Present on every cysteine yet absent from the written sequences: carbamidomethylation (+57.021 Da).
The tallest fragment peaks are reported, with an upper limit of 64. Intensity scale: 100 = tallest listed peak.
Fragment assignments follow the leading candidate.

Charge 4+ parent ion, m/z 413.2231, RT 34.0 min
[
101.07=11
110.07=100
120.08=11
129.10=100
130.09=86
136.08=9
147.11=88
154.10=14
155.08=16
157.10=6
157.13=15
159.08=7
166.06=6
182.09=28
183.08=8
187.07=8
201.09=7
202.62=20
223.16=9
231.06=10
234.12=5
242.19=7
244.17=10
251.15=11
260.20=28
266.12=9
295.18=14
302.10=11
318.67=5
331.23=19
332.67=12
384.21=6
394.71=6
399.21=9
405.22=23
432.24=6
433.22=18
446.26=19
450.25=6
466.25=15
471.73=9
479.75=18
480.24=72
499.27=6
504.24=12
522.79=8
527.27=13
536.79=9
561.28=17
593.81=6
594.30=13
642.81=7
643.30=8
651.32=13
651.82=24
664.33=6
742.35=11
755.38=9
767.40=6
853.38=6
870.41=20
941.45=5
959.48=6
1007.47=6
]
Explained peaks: y1 at 147.11 | y2 at 260.20 | y3 at 331.23 | y4 at 446.26 | y5 at 561.28 | y7^2+ at 394.71 | y10^2+ at 536.79 | b4 at 450.25 | y1-18 at 129.10 | y1-17 at 130.09 | y2-18 at 242.19 | b2-18 at 182.09 | b2-17 at 183.08 | b3-18 at 295.18 | b4-18 at 432.24 | b4-17 at 433.22 | b9-17 at 959.48 | b9-18^2+ at 479.75 | b9-17^2+ at 480.24 | b11-18^2+ at 593.81 | b11-17^2+ at 594.30 | b12-18^2+ at 651.32 | b12-17^2+ at 651.82 | a1 at 101.07 | int. DA-28 at 159.08 | int. DA at 187.07 | int. LH-28 at 223.16 | int. DD at 231.06 | int. LH at 251.15 | int. HQ at 266.12 | int. DDA at 302.10 | int. ARGN at 399.21 | immonium H at 110.07
Leading candidate: QALHQARGNLDDALK, firm
Error: -0.7 ppm | Share of listed intensity explained: 72% | Cleavages seen: 8 of 14 | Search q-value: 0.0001 | Observed mass: 1648.863 Da | Stretches of unproven order: Q1-H4, A6-G8, N9-L10

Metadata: Sampled organism(s): Mus musculus. The proteins underwent trypsin digestion. Fragment ions were generated by HCD.